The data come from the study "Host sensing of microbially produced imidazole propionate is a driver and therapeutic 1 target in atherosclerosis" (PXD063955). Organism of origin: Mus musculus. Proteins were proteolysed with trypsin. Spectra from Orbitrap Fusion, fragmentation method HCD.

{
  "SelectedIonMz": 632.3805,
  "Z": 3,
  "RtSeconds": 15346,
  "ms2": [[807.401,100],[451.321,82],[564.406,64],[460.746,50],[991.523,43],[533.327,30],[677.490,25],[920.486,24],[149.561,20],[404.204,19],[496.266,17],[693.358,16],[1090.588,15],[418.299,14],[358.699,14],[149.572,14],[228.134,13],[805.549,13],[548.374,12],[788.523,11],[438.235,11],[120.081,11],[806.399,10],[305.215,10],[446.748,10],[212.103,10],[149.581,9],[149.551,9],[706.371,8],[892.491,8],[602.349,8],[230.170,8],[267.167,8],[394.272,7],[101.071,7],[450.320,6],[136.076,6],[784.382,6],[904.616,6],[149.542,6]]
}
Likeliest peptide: (+304.21)-LDC(+57.02)NLAVQLLK(+304.21) 0.99
Theoretical neutral mass: 1894.1207 Da
Error: -0.5 ppm
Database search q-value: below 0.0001
Protein: Tight junction-associated protein 1 (Tjap1, Q9DCD5)
Measured neutral mass: 1894.120 Da
Peak labels: 451.321 = y1, 564.406 = y2, 677.490 = y3, 805.549 = y4, 904.616 = y5, 418.299 = b1, 533.327 = b2, 693.358 = b3, 807.401 = b4, 920.486 = b5, 991.523 = b6, 1090.588 = b7, 788.523 = y4-NH3, 892.491 = a5, 228.134 = int NL, 101.071 = imm(Q), 305.215 = intact tag